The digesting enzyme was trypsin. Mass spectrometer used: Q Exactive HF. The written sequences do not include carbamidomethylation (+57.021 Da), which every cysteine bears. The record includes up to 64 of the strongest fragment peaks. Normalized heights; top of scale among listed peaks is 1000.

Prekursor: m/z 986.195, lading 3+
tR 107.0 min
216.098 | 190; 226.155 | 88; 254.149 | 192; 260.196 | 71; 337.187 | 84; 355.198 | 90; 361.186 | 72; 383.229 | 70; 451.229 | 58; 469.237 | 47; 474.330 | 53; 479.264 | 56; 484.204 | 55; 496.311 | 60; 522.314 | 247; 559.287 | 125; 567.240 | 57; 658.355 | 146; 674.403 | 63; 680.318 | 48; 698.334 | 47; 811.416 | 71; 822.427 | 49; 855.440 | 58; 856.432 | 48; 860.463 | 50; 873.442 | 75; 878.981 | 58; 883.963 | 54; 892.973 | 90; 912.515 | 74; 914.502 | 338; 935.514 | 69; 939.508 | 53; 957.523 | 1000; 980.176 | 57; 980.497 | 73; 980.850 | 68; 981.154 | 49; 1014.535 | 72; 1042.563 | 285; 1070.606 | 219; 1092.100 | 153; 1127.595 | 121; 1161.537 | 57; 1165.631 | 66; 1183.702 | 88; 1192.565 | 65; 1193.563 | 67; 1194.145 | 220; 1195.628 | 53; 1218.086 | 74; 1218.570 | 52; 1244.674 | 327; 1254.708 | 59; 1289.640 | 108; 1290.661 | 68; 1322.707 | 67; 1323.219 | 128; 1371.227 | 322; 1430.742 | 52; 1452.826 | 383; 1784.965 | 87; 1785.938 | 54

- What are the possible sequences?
  NTPGVTGFVGSAGSGSKPTALLPGEAETILK
How sure: near certain, 99%
Close rivals: none in contention

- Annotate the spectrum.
  260.20 (y2 +LK), 474.33 (y4 +TI), 674.40 (y6 +AE), 860.46 (y8 +GE), 957.52 (y9 +P), 479.26 (y9++), 1070.61 (y10 +L), 1183.70 (y11 +L), 1254.71 (y12 +A), 1452.83 (y14 +PT), 1042.56 (y22++), 1092.10 (y23++ +V), 1165.63 (y24++ +F), 1194.15 (y25++ +G), 1244.67 (y26++ +T), 1322.71 (y28++ +GV), 1371.23 (y29++ +P), 216.10 (b2 +NT), 469.24 (b5 +PGV), 873.44 (b9), 939.51 (y9-H2O), 451.23 (b5-H2O), 855.44 (b9-H2O), 856.43 (b9-NH3), 980.18 (parent-H2O+++), 226.16 (internal KP), 254.15 (internal PGV), 355.20 (internal TPGV), 361.19 (internal GFVG), 383.23 (internal PTAL), 484.20 (internal PGEAE), 496.31 (internal PTALL), 559.29 (internal PGVTGF), 1323.22 (y28++ M+1)

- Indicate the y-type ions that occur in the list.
  y2, y4, y6, y8, y9, y10, y11, y12, y14, y22, y23, y24, y25, y26, y28 and y29.

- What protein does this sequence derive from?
  Transcription termination/antitermination protein NusG (nusG, A0ABM5M3M5), residues 81 to 111.